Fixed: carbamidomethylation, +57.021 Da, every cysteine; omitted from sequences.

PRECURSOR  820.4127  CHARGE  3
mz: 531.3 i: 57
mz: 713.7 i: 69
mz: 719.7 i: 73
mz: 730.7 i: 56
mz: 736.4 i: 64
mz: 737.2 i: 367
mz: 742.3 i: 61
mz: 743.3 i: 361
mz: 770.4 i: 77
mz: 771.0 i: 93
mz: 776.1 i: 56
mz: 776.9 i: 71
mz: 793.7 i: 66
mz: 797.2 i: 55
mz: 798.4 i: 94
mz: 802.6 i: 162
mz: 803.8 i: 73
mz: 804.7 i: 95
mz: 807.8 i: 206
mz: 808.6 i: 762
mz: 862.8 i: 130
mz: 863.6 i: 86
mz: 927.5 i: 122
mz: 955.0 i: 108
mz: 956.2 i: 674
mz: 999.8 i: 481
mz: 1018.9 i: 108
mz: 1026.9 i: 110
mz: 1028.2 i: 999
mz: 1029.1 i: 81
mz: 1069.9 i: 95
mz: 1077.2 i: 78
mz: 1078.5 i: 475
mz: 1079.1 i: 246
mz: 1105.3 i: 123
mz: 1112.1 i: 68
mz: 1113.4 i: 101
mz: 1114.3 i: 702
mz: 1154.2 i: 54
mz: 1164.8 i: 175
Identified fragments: 862.8 [y16++] | 927.5 [y17++] | 956.2 [y18++] | 999.8 [y19++] | 1028.2 [y20++] | 1078.5 [y21++] | 719.7 [y21+++] | 1114.3 [y22++] | 743.3 [y22+++] | 1164.8 [y23++] | 776.9 [y23+++] | 737.2 [b15++] | 1154.2 [b23++] | 742.3 [y7-H2O] | 797.2 [y15-H2O++] | 1105.3 [y22-H2O++] | 531.3 [b6-H2O] | 1018.9 [b20++ or y20-H2O++]
Peptide: MTATGSGENSTVAEHLIAQHSAIK(+6) - very high
Modifications: a heavy SILAC label on K24
Molecular formula: C96[13C]6H169N31O37S
Calculated mass: 2458.2218 Da
Precursor error: -2.2 ppm
Share of listed intensity explained: 64%
Bonds covered: 10 of 23
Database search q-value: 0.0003
From protein: COP9 signalosome complex subunit 6 (Cops6, O88545)
Protein positions: 203-226
Order not fixed by the main ion series: N9-H15, L16-I23

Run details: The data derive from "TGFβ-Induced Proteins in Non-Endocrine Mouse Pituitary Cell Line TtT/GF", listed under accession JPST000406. The sample comes from Mus musculus. Experimental condition: strain: TtT/GF; material: cultured cells; silac mix: vehicle (light) and SB431542 TGFβ receptor I inhibitor (heavy); fraction: fraction 12. enzyme=trypsin. The instrument was LTQ Orbitrap. Fragment tolerance: 0.5 m/z.